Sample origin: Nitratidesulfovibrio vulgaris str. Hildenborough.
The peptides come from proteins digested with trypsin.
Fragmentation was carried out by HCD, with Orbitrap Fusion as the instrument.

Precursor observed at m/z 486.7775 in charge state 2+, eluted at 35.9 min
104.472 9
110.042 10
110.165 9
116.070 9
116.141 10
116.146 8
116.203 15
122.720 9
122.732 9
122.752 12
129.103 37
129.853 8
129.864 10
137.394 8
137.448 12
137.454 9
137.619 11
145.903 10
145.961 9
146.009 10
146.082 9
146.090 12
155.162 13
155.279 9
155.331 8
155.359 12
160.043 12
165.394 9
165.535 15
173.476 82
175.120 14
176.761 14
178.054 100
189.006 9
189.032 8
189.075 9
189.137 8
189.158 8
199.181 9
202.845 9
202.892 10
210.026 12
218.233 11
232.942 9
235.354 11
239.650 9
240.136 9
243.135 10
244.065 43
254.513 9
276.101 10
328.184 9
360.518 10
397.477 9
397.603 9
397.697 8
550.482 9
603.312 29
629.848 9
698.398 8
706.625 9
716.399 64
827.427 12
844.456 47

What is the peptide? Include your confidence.
KQLAEVER
Estimated probability: 99%

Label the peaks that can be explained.
716.399 (y6) | 844.456 (y7) | 603.312 (y5) | 175.120 (y1) | 827.427 (y7-NH3) | 240.136 (b2-NH3)

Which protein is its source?
ATP synthase subunit b (atpF, Q72E00), residues 73 to 80.

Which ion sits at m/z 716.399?
The ion at m/z 716.399 is y6, corresponding to the last 6 residues (LAEVER), charge 1+.